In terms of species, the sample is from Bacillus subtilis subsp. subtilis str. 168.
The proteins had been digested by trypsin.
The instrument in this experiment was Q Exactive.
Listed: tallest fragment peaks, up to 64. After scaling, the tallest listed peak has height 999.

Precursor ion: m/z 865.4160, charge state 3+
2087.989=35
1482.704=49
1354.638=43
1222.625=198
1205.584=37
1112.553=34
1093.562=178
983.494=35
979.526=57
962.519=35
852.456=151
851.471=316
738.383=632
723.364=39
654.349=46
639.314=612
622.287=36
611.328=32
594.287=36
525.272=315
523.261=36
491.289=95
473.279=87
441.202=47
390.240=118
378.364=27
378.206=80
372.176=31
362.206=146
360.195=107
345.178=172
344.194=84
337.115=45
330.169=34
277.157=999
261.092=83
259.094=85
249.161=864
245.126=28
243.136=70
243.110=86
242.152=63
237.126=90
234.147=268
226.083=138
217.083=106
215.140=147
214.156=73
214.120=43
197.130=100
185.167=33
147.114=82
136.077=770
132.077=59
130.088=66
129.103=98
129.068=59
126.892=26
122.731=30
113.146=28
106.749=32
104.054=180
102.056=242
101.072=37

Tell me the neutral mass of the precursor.
The m/z less the proton mass (1.00728), all multiplied by 3, is 2593.226 Da.

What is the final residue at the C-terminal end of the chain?
Lysine, K.

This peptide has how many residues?
It contains 21 residues.

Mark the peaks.
m/z 101.072: Imm-Q
m/z 102.056: Imm-E
m/z 104.054: Imm-M
m/z 129.103: y1-H2O
m/z 130.088: y1-NH3
m/z 136.077: Imm-Y
m/z 147.114: y1
m/z 197.130: internal IT-H2O
m/z 214.120: internal VN
m/z 214.156: internal QL-CO
m/z 215.140: internal IT
m/z 217.083: internal SE
m/z 234.147: y2
m/z 242.152: internal QL
m/z 243.110: internal NQ
m/z 243.136: internal EL
m/z 249.161: a2
m/z 259.094: internal EE
m/z 261.092: internal EM
m/z 277.157: b2
m/z 330.169: internal SEL
m/z 344.194: y3-H2O
m/z 345.178: y3-NH3
m/z 360.195: internal YIT-H2O
m/z 362.206: y3
m/z 378.206: internal YIT
m/z 390.240: b3
m/z 473.279: b4-H2O
m/z 491.289: b4
m/z 525.272: y4
m/z 622.287: y5-NH3
m/z 639.314: y5
m/z 654.349: b5
m/z 723.364: b6-H2O
m/z 738.383: y6
m/z 851.471: y7
m/z 962.519: y8-NH3
m/z 979.526: y8
m/z 1093.562: y9
m/z 1112.553: b9
m/z 1205.584: y10-NH3
m/z 1222.625: y10
m/z 1354.638: b11-H2O
m/z 1482.704: y12

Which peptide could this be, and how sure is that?
LYITYSELEEMENQLVNYQSK
Confidence in the match: 99%

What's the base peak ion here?
Identity of m/z 277.157: b2 - the first 2 residues (LY), charge 1+.

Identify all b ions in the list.
b2, b3, b4, b5 and b9.

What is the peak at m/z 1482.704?
The identity of the m/z 1482.704 peak is y12: the last 12 residues (EMENQLVNYQSK), charge 1+.